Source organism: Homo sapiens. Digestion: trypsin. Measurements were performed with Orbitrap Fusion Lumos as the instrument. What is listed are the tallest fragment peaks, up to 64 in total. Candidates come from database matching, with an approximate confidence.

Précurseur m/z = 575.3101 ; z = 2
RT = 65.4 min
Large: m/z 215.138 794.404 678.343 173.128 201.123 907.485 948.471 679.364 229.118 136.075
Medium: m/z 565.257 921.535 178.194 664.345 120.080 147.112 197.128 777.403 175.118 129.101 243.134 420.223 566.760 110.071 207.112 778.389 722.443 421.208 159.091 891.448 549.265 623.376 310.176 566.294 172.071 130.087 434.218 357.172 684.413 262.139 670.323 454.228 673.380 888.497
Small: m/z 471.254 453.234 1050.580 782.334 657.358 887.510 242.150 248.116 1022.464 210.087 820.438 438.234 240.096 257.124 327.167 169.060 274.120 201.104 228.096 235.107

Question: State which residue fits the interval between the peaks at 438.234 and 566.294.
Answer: gap=128.060; residue=glutamine (Q); residue mass=128.059

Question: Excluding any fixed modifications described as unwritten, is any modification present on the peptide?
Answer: Negative.

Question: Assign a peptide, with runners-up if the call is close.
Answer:
- EIIDLQQYK	very high, 99%

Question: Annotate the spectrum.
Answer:
a2 215.138
y6 794.404
y7 907.485
imm. Y 136.075
y1 147.112
y1-H2O 129.101
b2 243.134
y3-H2O 420.223
y3-NH3 421.208
y4-NH3 549.265
y2 310.176
y4 566.294
y1-NH3 130.087
b4-H2O 453.234
y3 438.234
Probably mixed in: SLGNVIMVC(cam)R/2 at m/z 574.80, with y1 175.118, b2 201.123, y3 434.218, b5 471.254, y4 565.257, y5 678.343, y7 891.448, y8 948.471